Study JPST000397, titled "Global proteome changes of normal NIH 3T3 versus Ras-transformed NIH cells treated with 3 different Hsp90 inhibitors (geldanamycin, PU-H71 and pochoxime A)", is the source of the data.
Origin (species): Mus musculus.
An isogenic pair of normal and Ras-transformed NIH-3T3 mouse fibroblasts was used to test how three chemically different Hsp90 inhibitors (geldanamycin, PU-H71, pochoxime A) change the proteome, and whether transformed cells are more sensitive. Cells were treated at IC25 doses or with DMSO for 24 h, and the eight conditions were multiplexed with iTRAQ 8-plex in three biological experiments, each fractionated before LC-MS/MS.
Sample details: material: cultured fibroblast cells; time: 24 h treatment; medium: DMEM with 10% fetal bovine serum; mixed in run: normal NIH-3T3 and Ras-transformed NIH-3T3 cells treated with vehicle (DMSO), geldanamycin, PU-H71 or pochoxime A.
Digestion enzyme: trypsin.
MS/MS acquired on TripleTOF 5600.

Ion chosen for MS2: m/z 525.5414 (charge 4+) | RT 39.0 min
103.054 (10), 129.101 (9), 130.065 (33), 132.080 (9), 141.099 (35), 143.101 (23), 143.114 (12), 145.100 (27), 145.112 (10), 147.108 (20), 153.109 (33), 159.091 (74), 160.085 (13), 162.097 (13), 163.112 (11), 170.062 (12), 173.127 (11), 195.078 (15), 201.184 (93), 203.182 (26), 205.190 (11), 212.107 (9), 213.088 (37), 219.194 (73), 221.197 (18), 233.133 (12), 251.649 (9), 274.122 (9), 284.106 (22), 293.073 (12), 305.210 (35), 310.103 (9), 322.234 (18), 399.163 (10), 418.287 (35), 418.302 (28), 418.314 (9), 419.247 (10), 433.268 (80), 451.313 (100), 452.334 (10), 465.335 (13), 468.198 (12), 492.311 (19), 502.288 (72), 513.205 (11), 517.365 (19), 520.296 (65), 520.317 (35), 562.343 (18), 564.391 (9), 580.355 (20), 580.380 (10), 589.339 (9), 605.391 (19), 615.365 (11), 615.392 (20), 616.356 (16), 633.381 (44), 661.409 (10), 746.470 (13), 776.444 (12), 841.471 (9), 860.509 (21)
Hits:
1. [+304.2054]-QSIINPDWNFEK[+304.2054], 0.99
Modifications: an iTRAQ 8-plex tag on the N-terminus and an iTRAQ 8-plex tag on K12 | Monoisotopic mass: 2098.1309 Da | Precursor error: +2.7 ppm | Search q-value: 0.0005 | Species: Mus musculus | Residues whose order the peaks leave open: P6-W8, N9-F10
Ions assigned: 451.313 is y1 | 580.355 is y2 | 841.471 is y4 | 433.268 is b1 | 520.296 is b2 | 633.381 is b3 | 746.470 is b4 | 860.509 is b5 | 562.343 is y2-H2O | 502.288 is b2-H2O | 615.365 is b3-H2O | 616.356 is b3-NH3 | 492.311 is a2 | 605.391 is a3 | 399.163 is int(PDW) | 513.205 is int(NPDW) | 159.091 is Imm-W | 305.210 is tag ion